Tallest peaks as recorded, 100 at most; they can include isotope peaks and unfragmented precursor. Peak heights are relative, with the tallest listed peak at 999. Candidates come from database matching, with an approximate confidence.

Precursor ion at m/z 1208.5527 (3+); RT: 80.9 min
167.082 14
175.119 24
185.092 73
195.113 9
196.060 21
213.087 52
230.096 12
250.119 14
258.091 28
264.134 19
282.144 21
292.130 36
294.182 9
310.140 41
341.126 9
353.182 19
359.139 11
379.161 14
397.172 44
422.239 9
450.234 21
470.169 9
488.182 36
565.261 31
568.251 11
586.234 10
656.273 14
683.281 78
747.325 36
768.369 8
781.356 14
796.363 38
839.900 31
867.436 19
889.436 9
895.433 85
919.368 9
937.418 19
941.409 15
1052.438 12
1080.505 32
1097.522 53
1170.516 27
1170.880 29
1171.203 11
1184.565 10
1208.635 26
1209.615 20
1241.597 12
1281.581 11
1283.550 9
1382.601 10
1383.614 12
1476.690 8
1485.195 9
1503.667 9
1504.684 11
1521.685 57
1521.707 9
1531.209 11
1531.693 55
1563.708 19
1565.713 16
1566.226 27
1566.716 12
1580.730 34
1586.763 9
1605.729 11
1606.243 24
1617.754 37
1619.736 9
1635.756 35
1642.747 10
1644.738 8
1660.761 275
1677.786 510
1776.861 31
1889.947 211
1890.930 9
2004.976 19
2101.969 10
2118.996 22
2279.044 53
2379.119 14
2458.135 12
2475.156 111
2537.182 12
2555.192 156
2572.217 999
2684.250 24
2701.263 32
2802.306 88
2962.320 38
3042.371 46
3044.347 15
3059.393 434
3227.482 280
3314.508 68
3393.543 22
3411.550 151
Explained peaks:
  175.119 y1+ +R
  747.325 y5+
  1097.522 y8+ +PPR
  1184.565 y9+ +S
  1580.730 y13+
  1677.786 y14+ +P
  1776.861 y15+ +V
  1889.947 y16+ +L
  2004.976 y17+ +D
  2118.996 y18+ +N
  2279.044 y19+ +C[Carbamidomethyl]
  2475.156 y21+ +PV
  2572.217 y22+ +P
  2701.263 y23+ +E
  2802.306 y24+ +T
  2962.320 y25+ +C[Carbamidomethyl]
  3059.393 y26+ +P
  1565.713 y27++ +A
  3227.482 y28+ +P
  3314.508 y29+ +S
  3411.550 y30+ +P
  213.087 b2+ +DP
  310.140 b3+ +P
  397.172 b4+ +S
  565.261 b6+ +PA
  1052.438 b10+
  1660.761 b30++
  1080.505 y8-NH3+
  1281.581 y10-NH3+
  1563.708 y13-NH3+
  2101.969 y18-NH3+
  2458.135 y21-NH3+
  2555.192 y22-NH3+
  2684.250 y23-NH3+
  3042.371 y26-NH3+
  1521.685 y26-NH3++
  1605.729 y28-NH3++
  3393.543 y30-H2O+
  292.130 b3-H2O+
  379.161 b4-H2O+
  185.092 a2+
  282.144 a3+
  195.113 int. PP
  230.096 int. PC[Carbamidomethyl]-CO
  258.091 int. PC[Carbamidomethyl]
  294.182 int. PPV
  341.126 int. PC[Carbamidomethyl]T-H2O
  353.182 int. PSPA
  359.139 int. PC[Carbamidomethyl]T
  450.234 int. PPSPA
  488.182 int. PC[Carbamidomethyl]TE
  568.251 int. PPVC[Carbamidomethyl]N
  656.273 int. PAPC[Carbamidomethyl]TE
  683.281 int. PPVC[Carbamidomethyl]ND
  1566.226 y27++ iso1
  1566.716 y27++ iso2
  1606.243 y28-NH3++ iso1
Best candidate: DPPSPAPC[Carbamidomethyl]TEPPVC[Carbamidomethyl]NDLVPPANNSPPRPWC[Carbamidomethyl]ER
Certainty: 0.99
Elemental formula: C155H235N45O50S3 | Calculated monoisotopic mass: 3622.6392 Da | Share of listed intensity explained: 86% | Source protein: Uncharacterized protein (g.23122, A0A1B6FGV6) | Protein positions: 50-81 | Neutral mass: 3622.636 Da

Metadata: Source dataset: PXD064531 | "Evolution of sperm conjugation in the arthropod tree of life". Conditions of this sample: organism: Cuerna striata; material: spermatostyles (pooled from several males); extract: SDS-PAGE gel slice, in-gel tryptic digest; fraction: gel slice 3. Enzyme used for proteolysis: trypsin. The spectra were recorded on Orbitrap Fusion Lumos.